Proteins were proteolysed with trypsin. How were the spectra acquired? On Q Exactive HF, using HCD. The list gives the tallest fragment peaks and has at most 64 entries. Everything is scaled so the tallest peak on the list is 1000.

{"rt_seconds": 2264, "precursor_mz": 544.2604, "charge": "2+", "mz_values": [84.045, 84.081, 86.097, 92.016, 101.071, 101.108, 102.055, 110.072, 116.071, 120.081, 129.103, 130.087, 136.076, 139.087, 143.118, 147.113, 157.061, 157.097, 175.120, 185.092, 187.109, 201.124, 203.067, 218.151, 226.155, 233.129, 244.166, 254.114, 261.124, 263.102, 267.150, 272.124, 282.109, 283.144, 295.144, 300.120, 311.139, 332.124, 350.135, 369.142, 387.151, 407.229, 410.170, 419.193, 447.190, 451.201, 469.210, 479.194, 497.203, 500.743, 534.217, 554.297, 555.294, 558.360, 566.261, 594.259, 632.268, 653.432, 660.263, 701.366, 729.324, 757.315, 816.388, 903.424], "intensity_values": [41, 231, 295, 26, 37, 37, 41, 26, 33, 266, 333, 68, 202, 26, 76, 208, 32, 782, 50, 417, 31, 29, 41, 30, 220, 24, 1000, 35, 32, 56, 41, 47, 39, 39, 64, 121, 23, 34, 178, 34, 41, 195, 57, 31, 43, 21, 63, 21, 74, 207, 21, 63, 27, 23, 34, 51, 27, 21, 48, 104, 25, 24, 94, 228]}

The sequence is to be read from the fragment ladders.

Precursor neutral mass is 1086.506 Da (m/z 544.2604, charge state 2+).

Series: y; read from: C-terminus; start: water plus a proton (19.018):
y1 147.113: +128.095 = K
y2 244.166: +97.053 = P
y3 407.229: +163.063 = Y
y4 554.297: +147.068 = F
y5 701.366: +147.069 = F
y6 816.388: +115.022 = D
y7 903.424: +87.036 = S
Whole peptide (MH+) minus the last y ion: 184.09 = maybe P + S; order not shown

b ions, from the N-terminus, starting at a proton (1.007):
b2 185.092: +184.085 = maybe P + S; order not shown
b3 272.124: +87.032 = S
b4 387.151: +115.027 = D
b5 534.217: +147.066 = F

The steps fix [gap 184.085]SDFFYPK, where a mass stands for residues that they leave open.

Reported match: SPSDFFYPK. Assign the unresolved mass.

184.085 = SP (calculated 184.085)
The whole peptide comes to 1086.502 Da, against 1086.506 measured.

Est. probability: 0.99
Fragment matches:
y2 244.166
a2 157.097
b2 185.092
y1-H2O 129.103
imm(F) 120.081
imm(K-NH3) 84.081
y7 903.424
y2-H2O 226.155
y1 147.113
y8²⁺ 500.743
imm(Y) 136.076
y3 407.229
int. SDF 350.135
int. PSD 300.120
y5 701.366
y6 816.388
int. SDFF 497.203
y1-NH3 130.087
int. FF 295.144
y4 554.297
int. DFF 410.170
int. DF 263.102
int. PSDFF 594.259
b3 272.124
int. PSDF 447.190
int. SD 203.067
int. FF-CO 267.150
b4 387.151
int. PSD-H2O 282.109
int. FY-CO 283.144
imm(K) 101.108
b3-H2O 254.114
int. SDF-H2O 332.124
b4-H2O 369.142
int. YP 261.124
int. PSDFFY 757.315
int. YP-CO 233.129
int. FY 311.139
b5 534.217